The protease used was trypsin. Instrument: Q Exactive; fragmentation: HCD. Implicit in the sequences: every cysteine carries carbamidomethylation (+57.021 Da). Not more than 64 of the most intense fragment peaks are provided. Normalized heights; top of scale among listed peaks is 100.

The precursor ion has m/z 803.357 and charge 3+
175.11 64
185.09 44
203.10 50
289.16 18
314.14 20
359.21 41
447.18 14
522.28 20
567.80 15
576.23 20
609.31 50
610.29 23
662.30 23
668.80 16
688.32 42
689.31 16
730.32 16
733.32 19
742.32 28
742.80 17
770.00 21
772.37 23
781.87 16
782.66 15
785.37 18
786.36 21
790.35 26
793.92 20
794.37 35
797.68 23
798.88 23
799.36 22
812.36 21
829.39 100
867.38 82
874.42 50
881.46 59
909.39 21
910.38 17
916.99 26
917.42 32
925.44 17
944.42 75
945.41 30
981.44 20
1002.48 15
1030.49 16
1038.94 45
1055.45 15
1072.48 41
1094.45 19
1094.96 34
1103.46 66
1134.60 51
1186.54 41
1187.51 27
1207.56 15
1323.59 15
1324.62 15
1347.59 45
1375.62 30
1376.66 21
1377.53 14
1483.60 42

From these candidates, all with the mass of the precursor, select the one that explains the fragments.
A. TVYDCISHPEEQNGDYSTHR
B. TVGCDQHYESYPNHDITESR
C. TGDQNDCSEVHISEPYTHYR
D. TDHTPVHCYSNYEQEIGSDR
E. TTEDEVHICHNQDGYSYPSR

(E)
b and y ions matched: 1 for A, 0 for B, 0 for C, 0 for D and 15 for E.

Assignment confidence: 99%
Peak annotations:
829.39	y7
867.38	y14++
944.42	y8
175.11	a2
203.10	b2
609.31	y5
1038.94	y17++
185.09	b2-H2O
1072.48	y9
1186.54	y10
359.21	y3
1094.96	y18-NH3++
742.32	y12++
790.35	y13-NH3++
797.68	precursor-NH3+++
772.37	y6
662.30	y11++
812.36	y7-NH3
576.23	b5
981.44	y16++
314.14	b3-H2O
733.32	y12-H2O++
925.44	b8
668.80	b11++
1055.45	y9-NH3
1323.59	y11
447.18	b4